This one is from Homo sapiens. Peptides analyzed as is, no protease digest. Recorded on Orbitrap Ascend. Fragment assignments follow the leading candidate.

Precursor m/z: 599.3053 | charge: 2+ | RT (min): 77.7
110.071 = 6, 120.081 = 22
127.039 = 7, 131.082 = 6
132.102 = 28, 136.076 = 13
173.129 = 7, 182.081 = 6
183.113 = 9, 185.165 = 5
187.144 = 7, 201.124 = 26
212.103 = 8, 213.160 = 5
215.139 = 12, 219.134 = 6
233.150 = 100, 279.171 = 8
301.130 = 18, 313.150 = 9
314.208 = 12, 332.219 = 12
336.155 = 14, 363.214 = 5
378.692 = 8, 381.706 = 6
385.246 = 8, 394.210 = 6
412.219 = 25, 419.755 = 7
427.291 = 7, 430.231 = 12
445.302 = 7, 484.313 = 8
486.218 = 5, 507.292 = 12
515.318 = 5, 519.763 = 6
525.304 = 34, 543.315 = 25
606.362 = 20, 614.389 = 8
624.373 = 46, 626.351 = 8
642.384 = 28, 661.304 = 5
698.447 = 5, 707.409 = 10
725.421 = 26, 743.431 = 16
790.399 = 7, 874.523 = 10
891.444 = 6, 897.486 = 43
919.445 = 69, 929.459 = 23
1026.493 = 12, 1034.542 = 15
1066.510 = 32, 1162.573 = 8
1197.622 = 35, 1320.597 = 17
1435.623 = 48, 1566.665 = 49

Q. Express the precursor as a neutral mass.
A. Multiplying (m/z − 1.00728) by 2 gives a neutral mass of 1196.596 Da.

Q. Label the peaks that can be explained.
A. [(919.445, "b7"), (897.486, "y7"), (1066.510, "b8"), (132.102, "y1"), (120.081, "F immonium"), (301.130, "b2"), (1034.542, "y8"), (136.076, "Y immonium"), (279.171, "y2"), (790.399, "b6"), (110.071, "H immonium"), (891.444, "a7")]

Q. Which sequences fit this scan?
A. YHARVYEFL, probability 98%

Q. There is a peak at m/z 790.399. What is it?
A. Peak m/z 790.399 -> b6: the first 6 residues (YHARVY), charge 1+.

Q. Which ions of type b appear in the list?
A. b2, b6, b7 and b8.

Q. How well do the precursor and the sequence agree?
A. The calculated m/z equals 599.3062; accordingly, the error equals -1.5 ppm.